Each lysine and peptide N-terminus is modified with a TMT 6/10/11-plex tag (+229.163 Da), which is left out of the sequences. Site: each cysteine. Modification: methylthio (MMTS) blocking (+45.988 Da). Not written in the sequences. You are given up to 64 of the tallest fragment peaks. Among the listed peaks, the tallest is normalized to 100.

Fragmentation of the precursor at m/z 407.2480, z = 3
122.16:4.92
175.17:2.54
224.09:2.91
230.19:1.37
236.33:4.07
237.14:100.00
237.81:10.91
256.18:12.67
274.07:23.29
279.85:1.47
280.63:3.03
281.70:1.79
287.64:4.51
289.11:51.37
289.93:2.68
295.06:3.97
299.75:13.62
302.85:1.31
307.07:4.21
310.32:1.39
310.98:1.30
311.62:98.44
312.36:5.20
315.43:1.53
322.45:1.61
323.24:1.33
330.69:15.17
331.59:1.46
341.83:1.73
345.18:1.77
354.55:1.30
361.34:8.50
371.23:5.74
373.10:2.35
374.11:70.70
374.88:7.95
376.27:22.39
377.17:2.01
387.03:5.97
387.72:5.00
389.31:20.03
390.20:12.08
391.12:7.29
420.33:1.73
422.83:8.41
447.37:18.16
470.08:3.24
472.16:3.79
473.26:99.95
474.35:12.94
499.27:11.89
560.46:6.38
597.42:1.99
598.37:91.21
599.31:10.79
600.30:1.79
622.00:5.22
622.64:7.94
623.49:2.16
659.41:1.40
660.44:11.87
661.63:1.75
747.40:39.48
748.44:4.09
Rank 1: IESTSPK
Certainty: 85%
Other possibilities: LESTSPK - 15%
Mods: only the fixed ones
Chemical formula: C48[13C]8H96N10[15N]2O17
Theoretical neutral mass: 1218.7225 Da
Error: -0.3 ppm
Intensity explained: 33%
Measured neutral mass: 1218.722 Da
Stretches of unproven order: I1-E2, S3-T4
Fragment annotation, taking the likeliest candidate:
| m/z | ion |
|---|---|
| 330.69 | b_4++ |
| 374.11 | b_5++ |
| 376.27 | y_1 |
| 377.17 | y_1 isotope |
| 422.83 | b_6++ |
| 472.16 | b_2 |
| 473.26 | y_2 |
| 474.35 | y_2 isotope |
| 560.46 | y_3 |
| 660.44 | b_4 |
| 661.63 | b_4 isotope |
| 747.40 | b_5 |

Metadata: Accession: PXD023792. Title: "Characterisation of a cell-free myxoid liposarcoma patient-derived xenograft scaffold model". Sampled organism(s): Homo sapiens. Experimental condition: material: decellularised tumour scaffold; clinical group: myxoid liposarcoma. Enzyme: trypsin. MS/MS on Orbitrap Fusion, fragmentation by CID. MS2 resolution: low (0.5 m/z tolerance).